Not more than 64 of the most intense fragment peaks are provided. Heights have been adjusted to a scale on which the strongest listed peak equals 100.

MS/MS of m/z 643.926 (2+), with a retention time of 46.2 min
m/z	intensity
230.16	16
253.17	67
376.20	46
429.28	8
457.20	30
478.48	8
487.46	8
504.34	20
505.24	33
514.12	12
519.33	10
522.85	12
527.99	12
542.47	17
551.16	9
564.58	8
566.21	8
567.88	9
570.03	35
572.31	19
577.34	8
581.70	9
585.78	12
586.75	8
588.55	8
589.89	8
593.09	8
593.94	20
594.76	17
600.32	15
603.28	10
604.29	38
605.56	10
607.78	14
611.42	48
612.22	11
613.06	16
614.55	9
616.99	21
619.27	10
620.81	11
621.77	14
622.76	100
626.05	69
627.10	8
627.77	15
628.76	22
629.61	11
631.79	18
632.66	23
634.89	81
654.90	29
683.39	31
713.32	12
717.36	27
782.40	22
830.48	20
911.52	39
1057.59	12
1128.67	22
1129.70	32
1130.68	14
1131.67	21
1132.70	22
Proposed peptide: (tmt)-GK(ac)LLVEK(tmt), tentative, 50%; alternatively (tmt)-GK(ac)ILVEK(tmt), tentative, 50%
I/L variants: identical fragment masses.
Observed mass: 1285.837 Da
Ions assigned (best match): y1 = 376.20, a2 = 429.28, b2 = 457.20, y2 = 505.24, y3 = 604.29, prec-18^2 = 634.89, b4 = 683.39, y4 = 717.36, b5 = 782.40, y5 = 830.48, b6 = 911.52

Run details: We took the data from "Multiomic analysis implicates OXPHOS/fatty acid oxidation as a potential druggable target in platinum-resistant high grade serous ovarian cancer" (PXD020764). The sample was prepared from Homo sapiens. The sample: material: cells; health: high grade serous ovarian cancer; extract: acetyl-lysine peptide enrichment (acetylome); multiplexed conditions: cell line pairs (platinum-sensitive and resistant), carboplatin 8 h, 24 h or vehicle, plus bridge channel. The enzyme used for digestion was trypsin. Acquired on Orbitrap Fusion with CID. Fragment masses are of low resolution, good to about 0.5 m/z.